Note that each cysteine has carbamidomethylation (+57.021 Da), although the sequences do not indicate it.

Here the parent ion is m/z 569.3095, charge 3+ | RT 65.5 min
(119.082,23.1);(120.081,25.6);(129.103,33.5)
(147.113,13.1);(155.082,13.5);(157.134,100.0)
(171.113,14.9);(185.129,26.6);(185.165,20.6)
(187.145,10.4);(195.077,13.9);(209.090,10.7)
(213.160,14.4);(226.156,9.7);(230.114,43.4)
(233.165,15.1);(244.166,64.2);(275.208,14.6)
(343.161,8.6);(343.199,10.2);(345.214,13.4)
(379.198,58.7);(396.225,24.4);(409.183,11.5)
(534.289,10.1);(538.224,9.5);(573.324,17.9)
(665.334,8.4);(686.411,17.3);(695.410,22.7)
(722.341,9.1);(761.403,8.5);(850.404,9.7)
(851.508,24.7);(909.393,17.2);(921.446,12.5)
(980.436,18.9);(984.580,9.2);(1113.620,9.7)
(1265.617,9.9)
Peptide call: AIEAAHEAGAVLDLTPK
Match confidence: 99%
PTMs: none
Elemental formula: C75H124N20O25
Monoisotopic mass: 1704.9046 Da
Precursor mass error: +1.2 ppm
Intensity explained: 45%
Bond coverage: 10 of 16
Order not fixed by the main ion series: A1-I2, E3-H6, A8-G9, D13-L14
Labelled peaks: 147.113: y1+ | 244.166: y2+ | 345.214: y3+ | 573.324: y5+ | 686.411: y6+ | 984.580: y10+ | 1113.620: y11+ | 761.403: y15++ | 185.129: b2+ | 722.341: b7+ | 850.404: b9+ | 921.446: b10+ | 129.103: y1-H2O+ | 226.156: y2-H2O+ | 157.134: a2+ | 409.183: int(EAAH)
Likely co-fragmented peptide: TQLVATLADEMGSDKK, charge 3, m/z 569.63; its peaks: 230.114: b2+ | 275.208: y2+ | 343.199: b3+ | 534.289: y5+ | 665.334: y6+ | 980.436: y9+

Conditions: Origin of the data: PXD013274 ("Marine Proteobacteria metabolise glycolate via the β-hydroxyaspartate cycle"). Species sampled: Paracoccus denitrificans PD1222. Sample conditions: strain: PD1222; material: cells; time: mid-exponential phase; extract: SDS lysate, tryptic peptides (SP3). Enzyme: trypsin. Acquired on Q Exactive.